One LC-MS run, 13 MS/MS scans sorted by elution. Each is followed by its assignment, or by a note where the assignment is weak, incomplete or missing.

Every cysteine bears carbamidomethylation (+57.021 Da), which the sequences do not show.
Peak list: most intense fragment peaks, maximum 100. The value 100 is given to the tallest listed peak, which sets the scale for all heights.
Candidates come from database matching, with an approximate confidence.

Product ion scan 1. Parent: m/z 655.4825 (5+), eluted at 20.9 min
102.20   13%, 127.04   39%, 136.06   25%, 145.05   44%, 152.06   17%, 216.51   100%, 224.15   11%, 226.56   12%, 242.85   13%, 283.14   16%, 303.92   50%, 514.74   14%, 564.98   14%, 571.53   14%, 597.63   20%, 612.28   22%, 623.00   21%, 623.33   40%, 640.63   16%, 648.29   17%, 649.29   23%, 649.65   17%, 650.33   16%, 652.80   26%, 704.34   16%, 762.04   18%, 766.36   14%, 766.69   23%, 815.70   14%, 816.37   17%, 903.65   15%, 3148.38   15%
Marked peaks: none
Peptide: none found

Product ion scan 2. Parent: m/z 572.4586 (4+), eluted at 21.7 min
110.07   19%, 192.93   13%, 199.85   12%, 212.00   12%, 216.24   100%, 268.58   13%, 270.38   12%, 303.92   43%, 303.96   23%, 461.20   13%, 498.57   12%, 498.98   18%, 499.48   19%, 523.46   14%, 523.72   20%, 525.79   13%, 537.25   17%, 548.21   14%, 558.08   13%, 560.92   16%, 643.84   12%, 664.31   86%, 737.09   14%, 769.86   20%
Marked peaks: none
Peptide: not identified

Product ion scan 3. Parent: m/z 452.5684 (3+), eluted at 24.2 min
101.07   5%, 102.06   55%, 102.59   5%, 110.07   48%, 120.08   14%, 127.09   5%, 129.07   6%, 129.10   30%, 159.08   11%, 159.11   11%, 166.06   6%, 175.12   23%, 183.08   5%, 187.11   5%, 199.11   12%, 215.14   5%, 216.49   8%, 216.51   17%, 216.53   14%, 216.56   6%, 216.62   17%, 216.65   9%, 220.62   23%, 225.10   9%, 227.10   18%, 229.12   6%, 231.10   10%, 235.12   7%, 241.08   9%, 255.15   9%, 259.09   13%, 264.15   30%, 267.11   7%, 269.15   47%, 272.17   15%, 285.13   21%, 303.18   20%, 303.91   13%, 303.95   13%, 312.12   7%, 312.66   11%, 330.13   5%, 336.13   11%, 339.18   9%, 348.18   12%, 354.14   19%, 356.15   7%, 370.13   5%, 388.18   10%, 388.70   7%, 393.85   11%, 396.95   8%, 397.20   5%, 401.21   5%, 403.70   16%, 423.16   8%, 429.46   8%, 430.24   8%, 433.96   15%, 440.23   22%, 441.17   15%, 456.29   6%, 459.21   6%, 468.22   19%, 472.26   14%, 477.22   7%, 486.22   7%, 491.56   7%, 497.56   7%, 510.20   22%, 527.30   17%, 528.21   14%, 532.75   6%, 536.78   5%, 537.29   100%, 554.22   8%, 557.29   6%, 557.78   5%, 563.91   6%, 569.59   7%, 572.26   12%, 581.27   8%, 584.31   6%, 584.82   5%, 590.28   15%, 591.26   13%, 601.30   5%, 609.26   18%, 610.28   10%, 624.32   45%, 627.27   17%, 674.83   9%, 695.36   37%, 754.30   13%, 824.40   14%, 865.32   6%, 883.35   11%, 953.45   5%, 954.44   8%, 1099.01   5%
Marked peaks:
175.12  y1 +R
272.17  y2 +P
430.24  y4 +GT
527.30  y5 +P
264.15  y5(2+)
584.31  y6 +G
557.29  b5
255.15  y2-NH3
312.66  y7-NH3(2+)
348.18  y8-NH3(2+)
215.14  a2
102.06  immonium E
Peptide: LEKEGSAGGPGTPR, probability 70%
Likely also present: VSEHSSPEEEASPHQR, charge 4, m/z 452.21; its peaks: b2 187.11, y2 303.18, y3 440.23, y4 537.29, y5 624.32, b6 627.27, y6 695.36, y7 824.40, y8 953.45

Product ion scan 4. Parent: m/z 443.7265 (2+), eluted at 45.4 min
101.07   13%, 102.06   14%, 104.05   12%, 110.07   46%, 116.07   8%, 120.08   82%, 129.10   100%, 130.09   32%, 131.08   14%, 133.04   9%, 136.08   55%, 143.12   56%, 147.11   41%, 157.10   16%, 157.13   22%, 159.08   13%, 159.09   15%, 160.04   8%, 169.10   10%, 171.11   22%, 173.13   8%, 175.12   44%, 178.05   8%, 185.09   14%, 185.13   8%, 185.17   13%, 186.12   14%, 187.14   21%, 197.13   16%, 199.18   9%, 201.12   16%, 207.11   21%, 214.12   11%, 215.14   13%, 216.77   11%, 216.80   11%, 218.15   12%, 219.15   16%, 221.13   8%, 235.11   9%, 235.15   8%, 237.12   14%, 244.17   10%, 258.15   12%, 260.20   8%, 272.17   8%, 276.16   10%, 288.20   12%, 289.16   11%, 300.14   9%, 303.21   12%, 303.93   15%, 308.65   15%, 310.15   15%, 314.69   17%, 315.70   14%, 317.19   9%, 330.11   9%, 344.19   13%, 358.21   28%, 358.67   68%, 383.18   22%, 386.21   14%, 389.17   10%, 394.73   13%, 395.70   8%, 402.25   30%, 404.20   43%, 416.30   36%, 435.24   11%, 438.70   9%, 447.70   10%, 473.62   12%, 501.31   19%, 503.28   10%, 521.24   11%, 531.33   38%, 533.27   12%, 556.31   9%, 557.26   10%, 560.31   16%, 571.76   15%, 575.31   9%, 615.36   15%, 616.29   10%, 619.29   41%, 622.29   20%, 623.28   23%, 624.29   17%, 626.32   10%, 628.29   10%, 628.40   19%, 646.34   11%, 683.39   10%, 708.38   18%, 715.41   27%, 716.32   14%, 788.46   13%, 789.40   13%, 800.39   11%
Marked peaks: none
Peptide: no confident match

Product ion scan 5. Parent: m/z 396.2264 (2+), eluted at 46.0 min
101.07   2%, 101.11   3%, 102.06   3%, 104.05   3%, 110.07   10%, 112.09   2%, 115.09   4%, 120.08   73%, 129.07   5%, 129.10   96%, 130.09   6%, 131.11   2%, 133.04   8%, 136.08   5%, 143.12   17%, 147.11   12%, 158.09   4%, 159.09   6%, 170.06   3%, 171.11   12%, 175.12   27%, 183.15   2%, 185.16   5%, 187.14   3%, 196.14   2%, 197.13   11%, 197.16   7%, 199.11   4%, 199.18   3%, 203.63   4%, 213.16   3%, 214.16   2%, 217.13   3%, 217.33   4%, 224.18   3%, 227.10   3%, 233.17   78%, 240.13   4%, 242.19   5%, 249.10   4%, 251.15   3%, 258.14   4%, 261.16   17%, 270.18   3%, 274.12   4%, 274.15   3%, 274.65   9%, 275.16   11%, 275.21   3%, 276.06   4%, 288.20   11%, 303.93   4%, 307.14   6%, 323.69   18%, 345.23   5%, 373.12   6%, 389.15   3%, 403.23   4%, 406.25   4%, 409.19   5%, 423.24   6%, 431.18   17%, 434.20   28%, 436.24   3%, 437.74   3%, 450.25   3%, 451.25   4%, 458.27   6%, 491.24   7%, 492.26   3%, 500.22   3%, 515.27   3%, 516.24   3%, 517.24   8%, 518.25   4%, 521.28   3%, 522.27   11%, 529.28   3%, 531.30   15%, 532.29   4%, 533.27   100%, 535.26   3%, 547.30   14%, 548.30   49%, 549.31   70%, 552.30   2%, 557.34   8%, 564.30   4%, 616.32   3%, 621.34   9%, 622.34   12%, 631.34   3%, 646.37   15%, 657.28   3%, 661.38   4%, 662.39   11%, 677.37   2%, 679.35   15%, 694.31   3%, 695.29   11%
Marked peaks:
175.12  y1 +R
409.19  y3 +M[+15.9949]S
522.27  y4 +L
621.34  y5 +V
171.11  b2 +GL
270.18  b3 +V
158.09  y1-NH3
458.27  y4-CH4SO
557.34  y5-CH4SO
143.12  a2
242.19  a3
104.05  immonium M
112.09  immonium R-NH3
Peptide: GLVLM[+15.9949]SR, probability 30%
Likely also present: CRNPEWGLR, charge 3, m/z 396.53; its peaks: y2 288.20, y3 345.23, b3 431.18, y4 531.30, b5 657.28

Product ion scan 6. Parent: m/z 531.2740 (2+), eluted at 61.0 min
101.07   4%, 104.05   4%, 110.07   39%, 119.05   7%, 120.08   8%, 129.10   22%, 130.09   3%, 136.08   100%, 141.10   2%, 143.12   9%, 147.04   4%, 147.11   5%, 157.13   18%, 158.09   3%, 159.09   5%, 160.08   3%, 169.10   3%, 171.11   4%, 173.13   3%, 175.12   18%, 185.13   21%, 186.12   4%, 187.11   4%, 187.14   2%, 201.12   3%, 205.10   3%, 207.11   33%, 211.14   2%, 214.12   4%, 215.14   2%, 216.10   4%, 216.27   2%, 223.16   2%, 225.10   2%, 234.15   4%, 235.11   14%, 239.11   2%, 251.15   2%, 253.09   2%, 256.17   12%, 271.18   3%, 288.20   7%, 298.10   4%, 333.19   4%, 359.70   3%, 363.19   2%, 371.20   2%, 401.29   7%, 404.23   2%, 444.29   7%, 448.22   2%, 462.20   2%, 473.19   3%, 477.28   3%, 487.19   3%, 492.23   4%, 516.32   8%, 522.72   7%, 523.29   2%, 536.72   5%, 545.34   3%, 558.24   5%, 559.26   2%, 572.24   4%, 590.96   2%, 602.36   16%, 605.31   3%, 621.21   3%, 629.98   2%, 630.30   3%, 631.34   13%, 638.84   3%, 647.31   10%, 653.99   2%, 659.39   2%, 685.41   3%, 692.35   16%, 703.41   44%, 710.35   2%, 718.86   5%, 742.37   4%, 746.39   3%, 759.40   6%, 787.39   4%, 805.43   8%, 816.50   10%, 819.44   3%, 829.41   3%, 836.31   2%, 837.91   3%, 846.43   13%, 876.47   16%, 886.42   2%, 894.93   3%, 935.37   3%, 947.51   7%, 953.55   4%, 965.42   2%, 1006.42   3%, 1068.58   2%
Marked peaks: none
Peptide: unassigned
Some peaks fit a peptide that may have been co-isolated: GKFAQDVSQDDLIR, charge 3, m/z 531.28; its peaks: y1 175.12, b2 186.12, y2 288.20, b3 333.19, y3 401.29, b4 404.23, y4 516.32, y5 631.34, b6 647.31, b7 746.39, y6 759.40, y7 846.43

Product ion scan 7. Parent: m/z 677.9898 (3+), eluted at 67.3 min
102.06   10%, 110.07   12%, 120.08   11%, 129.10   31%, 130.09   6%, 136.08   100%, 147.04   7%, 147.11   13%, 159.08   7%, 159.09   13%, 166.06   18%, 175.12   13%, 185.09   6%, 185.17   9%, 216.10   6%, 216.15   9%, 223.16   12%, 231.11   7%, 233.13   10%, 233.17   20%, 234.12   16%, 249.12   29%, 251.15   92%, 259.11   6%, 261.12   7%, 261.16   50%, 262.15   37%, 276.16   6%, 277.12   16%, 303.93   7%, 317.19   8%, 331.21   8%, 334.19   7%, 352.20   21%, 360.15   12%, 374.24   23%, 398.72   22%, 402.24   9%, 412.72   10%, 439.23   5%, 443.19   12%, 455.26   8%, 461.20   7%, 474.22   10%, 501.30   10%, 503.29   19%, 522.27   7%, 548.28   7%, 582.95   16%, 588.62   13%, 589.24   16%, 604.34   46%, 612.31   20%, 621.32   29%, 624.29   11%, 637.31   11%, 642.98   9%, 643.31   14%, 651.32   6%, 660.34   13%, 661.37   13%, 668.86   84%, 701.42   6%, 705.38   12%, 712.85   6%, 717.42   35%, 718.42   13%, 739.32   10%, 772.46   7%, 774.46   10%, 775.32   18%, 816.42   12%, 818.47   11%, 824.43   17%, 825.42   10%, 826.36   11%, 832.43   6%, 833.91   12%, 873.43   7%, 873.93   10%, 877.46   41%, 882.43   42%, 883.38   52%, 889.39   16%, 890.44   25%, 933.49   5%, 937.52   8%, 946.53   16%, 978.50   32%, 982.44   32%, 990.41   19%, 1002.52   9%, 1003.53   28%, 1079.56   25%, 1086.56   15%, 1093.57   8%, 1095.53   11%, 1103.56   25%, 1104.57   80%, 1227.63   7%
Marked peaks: none
Peptide: no confident match
Some peaks fit a peptide that may have been co-isolated: EFTTCLTTAGVR, charge 2, m/z 678.34; its peaks: y1 175.12, b2 277.12, y3 331.21, y4 402.24, y5 503.29, y6 604.34, y7 717.42, y8 877.46, y9 978.50, y10 1079.56

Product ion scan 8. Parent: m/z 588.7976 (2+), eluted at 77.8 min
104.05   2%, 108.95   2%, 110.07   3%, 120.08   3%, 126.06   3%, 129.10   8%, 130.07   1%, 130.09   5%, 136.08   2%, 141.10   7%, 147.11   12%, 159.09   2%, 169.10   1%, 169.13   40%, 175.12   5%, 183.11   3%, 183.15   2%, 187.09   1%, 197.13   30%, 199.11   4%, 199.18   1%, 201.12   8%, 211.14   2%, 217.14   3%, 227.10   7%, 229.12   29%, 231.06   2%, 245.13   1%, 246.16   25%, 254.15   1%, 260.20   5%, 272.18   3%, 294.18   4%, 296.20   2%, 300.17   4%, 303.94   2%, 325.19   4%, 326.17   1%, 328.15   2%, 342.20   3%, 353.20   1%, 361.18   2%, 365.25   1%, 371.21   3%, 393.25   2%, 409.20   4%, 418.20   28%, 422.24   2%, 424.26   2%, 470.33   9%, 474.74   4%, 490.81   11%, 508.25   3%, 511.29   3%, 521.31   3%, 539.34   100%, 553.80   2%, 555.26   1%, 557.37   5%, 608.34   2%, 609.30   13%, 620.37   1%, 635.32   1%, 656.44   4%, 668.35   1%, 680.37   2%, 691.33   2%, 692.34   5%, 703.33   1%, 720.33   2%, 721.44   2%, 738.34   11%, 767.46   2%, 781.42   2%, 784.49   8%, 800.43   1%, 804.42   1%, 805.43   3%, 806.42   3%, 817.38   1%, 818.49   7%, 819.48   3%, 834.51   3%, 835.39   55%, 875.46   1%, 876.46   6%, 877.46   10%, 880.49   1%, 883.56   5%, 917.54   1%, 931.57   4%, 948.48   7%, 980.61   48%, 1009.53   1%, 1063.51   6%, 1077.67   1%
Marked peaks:
175.12  y1 +R
691.33  y6
835.39  y8 +SG
418.20  y8(2+)
948.48  y9 +I
474.74  y9(2+)
1063.51  y10 +D
229.12  b2 +LD
342.20  b3 +I
817.38  y8-H2O
409.20  y8-H2O(2+)
201.12  a2
Peptide: LDISGTKDGDR, probability 55%
Likely also present: VPPVQVSPLIK, charge 2, m/z 588.87; its peaks: y1 147.11, b2 197.13, y2 260.20, b3 294.18, b4 393.25, y4 470.33, b5 521.31, y5 557.37, y6 656.44, y7 784.49, y8 883.56, b9 917.54, y9 980.61, y10 1077.67

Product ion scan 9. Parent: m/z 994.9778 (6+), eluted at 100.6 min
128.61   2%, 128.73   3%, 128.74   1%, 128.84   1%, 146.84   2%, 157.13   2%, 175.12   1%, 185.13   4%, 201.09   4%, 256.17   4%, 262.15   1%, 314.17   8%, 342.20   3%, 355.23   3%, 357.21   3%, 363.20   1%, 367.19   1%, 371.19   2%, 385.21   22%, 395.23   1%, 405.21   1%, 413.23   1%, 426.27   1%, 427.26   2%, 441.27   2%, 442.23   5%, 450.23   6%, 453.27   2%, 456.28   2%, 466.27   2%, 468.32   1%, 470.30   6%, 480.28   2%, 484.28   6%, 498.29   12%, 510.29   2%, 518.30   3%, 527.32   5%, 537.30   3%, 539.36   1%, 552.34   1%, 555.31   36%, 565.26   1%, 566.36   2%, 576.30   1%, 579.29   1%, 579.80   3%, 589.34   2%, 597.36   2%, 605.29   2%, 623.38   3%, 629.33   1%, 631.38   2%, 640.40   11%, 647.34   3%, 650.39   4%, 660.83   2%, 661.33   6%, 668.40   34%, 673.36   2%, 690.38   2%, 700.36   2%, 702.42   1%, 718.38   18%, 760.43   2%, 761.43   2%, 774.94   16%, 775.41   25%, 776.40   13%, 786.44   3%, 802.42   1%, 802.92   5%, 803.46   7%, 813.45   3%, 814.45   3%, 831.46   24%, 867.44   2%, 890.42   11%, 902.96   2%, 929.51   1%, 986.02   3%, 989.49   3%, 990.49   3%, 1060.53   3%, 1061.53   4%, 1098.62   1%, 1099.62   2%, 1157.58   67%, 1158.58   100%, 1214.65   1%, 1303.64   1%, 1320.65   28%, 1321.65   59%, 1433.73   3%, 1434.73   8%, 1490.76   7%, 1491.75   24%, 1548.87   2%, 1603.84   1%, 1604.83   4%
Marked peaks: none
Peptide: no reliable match
Some peaks fit a peptide that may have been co-isolated: AIAELGIYPAVDPLDSTSR, charge 2, m/z 994.52; its peaks: y1 175.12, b2 185.13, b3 256.17, y2 262.15, y3 363.20, b4 385.21, y4 450.23, b5 498.29, b6 555.31, y5 565.26, b7 668.40, b8 831.46, y8 890.42, y9 989.49, y10 1060.53, b11 1098.62, y11 1157.58, y12 1320.65, y13 1433.73, y14 1490.76, y15 1603.84

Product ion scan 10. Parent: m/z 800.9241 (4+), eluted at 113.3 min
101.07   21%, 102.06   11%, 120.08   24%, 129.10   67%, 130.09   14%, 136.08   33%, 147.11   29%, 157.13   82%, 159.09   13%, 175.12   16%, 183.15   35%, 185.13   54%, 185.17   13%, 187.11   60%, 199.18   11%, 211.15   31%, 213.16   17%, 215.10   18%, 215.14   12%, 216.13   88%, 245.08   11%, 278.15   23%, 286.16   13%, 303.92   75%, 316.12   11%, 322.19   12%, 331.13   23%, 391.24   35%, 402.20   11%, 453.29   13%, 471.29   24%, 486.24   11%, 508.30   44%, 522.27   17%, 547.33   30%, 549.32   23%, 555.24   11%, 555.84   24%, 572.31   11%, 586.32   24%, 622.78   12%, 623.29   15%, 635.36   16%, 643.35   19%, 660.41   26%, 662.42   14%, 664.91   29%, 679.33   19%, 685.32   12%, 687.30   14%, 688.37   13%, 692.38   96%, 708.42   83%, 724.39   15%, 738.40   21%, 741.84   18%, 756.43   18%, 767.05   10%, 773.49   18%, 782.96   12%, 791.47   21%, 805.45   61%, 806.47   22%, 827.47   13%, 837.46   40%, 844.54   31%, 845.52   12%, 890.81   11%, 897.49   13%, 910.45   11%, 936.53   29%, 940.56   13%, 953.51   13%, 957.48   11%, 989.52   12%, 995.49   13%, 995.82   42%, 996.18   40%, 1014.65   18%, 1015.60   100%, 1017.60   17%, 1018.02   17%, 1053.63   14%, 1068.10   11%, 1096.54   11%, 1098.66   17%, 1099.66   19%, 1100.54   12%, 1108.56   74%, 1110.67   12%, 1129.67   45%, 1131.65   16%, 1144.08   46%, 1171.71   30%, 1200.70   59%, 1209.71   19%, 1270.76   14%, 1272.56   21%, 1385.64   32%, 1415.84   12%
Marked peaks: none
Peptide: none found

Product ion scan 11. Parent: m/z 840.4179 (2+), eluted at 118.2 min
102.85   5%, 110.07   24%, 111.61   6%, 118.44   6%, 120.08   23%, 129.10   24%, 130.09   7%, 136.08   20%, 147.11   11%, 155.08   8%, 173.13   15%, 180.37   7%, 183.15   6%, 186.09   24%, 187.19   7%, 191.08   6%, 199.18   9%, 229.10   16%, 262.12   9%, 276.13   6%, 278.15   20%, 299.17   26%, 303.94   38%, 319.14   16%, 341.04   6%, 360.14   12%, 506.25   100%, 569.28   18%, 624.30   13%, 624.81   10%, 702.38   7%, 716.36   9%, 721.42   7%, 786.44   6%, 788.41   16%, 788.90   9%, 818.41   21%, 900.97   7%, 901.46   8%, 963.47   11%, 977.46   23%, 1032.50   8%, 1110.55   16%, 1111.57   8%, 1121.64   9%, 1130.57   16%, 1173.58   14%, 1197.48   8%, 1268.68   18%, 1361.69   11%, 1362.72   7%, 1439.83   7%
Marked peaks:
147.11  y1 +K
278.15  y2 +M
818.41  y8
1361.69  y13
262.12  b2 +NF
319.14  b3 +G
129.10  y1-H2O
130.09  y1-NH3
120.08  immonium F
Peptide: NFGVKMQGGEPASVMK, probability 80%

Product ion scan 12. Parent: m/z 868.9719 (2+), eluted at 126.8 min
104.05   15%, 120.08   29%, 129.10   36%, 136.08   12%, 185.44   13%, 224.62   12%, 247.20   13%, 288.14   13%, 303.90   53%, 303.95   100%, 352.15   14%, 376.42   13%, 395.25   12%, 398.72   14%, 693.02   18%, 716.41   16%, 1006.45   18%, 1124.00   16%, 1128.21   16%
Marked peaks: none
Peptide: no reliable match

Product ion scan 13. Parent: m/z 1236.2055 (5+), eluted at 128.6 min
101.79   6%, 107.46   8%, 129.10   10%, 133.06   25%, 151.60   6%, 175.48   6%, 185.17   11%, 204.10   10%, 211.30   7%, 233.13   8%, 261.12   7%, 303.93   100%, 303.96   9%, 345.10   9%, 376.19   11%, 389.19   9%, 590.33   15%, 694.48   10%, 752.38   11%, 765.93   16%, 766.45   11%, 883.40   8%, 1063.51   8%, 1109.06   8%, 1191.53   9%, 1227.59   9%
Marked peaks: none
Peptide: unidentified

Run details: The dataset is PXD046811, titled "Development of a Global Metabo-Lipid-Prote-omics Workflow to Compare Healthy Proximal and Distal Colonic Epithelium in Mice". Sampled organism(s): Mus musculus. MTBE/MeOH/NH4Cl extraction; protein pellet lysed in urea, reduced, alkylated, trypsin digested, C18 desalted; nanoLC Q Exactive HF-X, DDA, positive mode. Sample details: genotype: wild type; health: healthy. Digestion enzyme: trypsin. MS2 spectra: HCD, acquired on Q Exactive HF-X.